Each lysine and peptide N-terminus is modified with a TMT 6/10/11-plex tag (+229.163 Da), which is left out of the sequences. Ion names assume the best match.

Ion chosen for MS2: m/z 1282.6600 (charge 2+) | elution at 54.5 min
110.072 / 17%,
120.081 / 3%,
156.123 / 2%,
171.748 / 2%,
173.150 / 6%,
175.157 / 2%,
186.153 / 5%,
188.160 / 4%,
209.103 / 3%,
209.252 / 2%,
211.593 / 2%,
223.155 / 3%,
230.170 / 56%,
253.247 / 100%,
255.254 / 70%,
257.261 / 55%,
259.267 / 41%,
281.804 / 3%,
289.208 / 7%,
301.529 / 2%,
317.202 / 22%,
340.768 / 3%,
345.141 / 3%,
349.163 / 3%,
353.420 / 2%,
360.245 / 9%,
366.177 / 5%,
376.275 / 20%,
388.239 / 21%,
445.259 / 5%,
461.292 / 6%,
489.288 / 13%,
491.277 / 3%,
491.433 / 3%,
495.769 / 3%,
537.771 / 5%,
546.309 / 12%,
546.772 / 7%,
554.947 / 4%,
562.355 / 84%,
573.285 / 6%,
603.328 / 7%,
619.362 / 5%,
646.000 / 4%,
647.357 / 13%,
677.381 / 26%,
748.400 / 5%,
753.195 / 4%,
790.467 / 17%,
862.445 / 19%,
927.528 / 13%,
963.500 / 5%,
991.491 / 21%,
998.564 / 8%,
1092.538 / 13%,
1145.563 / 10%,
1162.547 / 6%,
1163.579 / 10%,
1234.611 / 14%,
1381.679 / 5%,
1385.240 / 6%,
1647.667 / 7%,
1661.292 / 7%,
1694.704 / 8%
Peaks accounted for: y1 at 376.28 | y2 at 562.36 | y3 at 677.38 | y4 at 790.47 | y5 at 927.53 | y6 at 998.56 | b1 at 317.20 | b2 at 388.24 | b3 at 489.29 | b4 at 546.31 | b5 at 647.36 | b6 at 748.40 | b7 at 862.45 | b8 at 991.49 | b9 at 1092.54 | b10 at 1163.58 | b11 at 1234.61 | b12 at 1381.68 | b10-H2O at 1145.56 | a1 at 289.21 | a2 at 360.25 | a3 at 461.29 | a5 at 619.36 | a8 at 963.50 | internal AH at 209.10 | internal TNE at 345.14 | internal HID at 366.18 | imm H at 110.07 | imm F at 120.08 | cleaved tag at 230.17
Match: SATGTTNETAAFANAHIDWK
Match probability: 0.99
Formula: C107[13C]8H176N28[15N]2O36
Monoisotopic mass: 2563.3073 Da
Matched intensity: 54%
Cleavages seen: 18 of 19
Observed mass: 2563.305 Da
Stretches of unproven order: A13-N14

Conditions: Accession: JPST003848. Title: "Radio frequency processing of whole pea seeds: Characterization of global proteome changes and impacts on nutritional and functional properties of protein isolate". Source species: Lathyrus oleraceus subsp. oleraceus. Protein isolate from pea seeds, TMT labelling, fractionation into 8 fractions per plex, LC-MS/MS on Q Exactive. Experimental condition: material: seed protein isolate. The protein sample was treated with trypsin for digestion. MS instrument: Q Exactive.